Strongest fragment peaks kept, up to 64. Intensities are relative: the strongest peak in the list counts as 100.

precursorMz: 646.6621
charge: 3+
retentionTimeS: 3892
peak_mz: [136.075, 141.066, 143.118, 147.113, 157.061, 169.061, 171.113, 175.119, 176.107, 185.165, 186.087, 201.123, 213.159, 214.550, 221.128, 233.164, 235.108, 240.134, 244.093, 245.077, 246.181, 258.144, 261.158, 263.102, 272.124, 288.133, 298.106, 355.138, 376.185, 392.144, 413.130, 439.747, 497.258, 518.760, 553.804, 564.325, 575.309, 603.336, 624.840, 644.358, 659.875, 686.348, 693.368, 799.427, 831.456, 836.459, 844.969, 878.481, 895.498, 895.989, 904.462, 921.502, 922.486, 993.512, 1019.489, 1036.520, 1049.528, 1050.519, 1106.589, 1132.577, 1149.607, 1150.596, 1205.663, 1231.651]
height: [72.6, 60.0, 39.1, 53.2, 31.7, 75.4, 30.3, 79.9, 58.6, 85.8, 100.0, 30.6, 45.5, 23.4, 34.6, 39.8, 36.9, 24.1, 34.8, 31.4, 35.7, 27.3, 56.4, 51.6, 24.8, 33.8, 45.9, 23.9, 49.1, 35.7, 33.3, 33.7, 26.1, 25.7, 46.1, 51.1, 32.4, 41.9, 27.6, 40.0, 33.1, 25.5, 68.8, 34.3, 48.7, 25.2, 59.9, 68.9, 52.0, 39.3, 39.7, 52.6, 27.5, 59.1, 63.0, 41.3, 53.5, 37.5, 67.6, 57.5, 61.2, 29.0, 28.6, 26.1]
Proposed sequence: unassigned

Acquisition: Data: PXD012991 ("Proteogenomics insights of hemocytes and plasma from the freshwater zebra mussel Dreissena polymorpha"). Species: Dreissena polymorpha. The sample was digested using trypsin. Spectra were acquired on Q Exactive.